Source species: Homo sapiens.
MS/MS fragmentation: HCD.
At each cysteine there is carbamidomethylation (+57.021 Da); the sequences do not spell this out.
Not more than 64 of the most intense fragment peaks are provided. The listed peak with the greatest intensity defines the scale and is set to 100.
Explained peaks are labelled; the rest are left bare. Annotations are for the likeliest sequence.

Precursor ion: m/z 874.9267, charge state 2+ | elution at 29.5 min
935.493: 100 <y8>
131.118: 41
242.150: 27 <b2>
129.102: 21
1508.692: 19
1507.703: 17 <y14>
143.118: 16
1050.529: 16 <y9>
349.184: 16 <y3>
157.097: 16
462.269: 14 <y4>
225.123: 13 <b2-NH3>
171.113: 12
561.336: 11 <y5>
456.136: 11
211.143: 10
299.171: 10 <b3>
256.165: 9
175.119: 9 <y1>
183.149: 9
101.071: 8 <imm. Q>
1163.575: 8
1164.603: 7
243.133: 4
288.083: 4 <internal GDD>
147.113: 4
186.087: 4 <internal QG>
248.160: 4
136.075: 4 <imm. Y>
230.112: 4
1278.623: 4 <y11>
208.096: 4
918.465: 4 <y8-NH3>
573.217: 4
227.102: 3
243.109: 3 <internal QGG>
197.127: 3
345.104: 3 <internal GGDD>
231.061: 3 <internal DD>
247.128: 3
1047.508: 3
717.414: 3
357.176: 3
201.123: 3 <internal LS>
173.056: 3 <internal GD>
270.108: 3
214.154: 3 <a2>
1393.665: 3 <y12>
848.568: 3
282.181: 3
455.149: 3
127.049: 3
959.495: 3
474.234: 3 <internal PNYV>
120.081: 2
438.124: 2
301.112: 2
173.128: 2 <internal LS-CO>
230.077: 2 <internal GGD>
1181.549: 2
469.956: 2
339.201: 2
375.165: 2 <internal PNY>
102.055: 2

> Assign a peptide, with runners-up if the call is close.
1. LQGGDDLDPNYVLSSR: 99%

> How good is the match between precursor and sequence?
Theory gives m/z 874.9261; the error is then +0.7 ppm.